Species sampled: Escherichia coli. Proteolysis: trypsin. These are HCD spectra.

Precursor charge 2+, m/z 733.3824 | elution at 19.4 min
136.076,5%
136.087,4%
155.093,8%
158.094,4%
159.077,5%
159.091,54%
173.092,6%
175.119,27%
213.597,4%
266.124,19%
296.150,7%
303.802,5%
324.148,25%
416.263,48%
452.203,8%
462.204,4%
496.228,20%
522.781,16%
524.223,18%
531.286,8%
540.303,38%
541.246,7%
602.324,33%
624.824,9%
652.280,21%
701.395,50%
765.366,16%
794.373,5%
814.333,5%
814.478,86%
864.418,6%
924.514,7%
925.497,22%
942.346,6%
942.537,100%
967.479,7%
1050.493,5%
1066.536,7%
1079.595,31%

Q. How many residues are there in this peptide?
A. A total of 12 residues.

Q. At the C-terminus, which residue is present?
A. Arginine (R).

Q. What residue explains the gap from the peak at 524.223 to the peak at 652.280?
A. The residue matching the gap of 128.057 is glutamine (Q), residue mass 128.059.

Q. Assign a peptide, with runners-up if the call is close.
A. AEWHQLVADLQR (almost certain)

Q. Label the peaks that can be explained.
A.
175.119	y1 +R
416.263	y3 +LQ
531.286	y4 +D
602.324	y5 +A
701.395	y6 +V
814.478	y7 +L
942.537	y8 +Q
1079.595	y9 +H
540.303	y9++
524.223	b4
652.280	b5 +Q
765.366	b6 +L
1050.493	b9 +VAD
158.094	y1-NH3
924.514	y8-H2O
925.497	y8-NH3
624.824	y10-NH3++
173.092	a2
496.228	a4
266.124	int(HQ)
296.150	int(WH-CO)
324.148	int(WH)
452.203	int(WHQ)
159.091	immonium W